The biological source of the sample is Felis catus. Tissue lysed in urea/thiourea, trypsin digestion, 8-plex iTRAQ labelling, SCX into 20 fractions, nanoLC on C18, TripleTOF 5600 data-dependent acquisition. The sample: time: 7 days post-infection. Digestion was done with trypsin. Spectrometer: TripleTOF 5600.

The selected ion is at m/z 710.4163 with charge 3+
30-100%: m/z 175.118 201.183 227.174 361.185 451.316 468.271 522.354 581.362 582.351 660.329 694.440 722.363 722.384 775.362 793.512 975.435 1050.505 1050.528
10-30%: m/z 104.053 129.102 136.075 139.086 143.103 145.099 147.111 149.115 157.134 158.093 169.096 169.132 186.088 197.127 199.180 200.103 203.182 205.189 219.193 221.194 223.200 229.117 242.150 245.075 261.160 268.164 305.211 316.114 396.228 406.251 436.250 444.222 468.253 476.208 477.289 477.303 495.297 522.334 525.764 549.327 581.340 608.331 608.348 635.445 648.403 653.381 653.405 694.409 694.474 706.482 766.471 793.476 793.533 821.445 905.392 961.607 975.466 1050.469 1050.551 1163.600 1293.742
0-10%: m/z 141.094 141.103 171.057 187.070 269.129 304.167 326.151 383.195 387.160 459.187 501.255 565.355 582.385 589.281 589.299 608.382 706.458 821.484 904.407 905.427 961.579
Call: (itraq8)-TAMNVNDLFLAIAK(itraq8) [good]
Modifications: an iTRAQ 8-plex tag on the N-terminus and an iTRAQ 8-plex tag on K14 | Calculated monoisotopic mass: 2128.2176 Da | Error: +4.5 ppm | Backbone bonds with an ion: 10 of 13 | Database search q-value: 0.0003 | Protein match: RAB5B, member RAS oncogene family (RAB5B, A0ABI7ZJK2) | Residues: 115-128 | Order not fixed by the main ion series: T1-A2, N6-D7, F9-L10
Matched peaks:
ion	m/z
y1	451.316
y2	522.354
y3	635.445
y4	706.482
b2	477.303
b3	608.331
b4	722.384
b5	821.445
b7	1050.528
b8	1163.600
imm. M	104.053
whole tag	305.211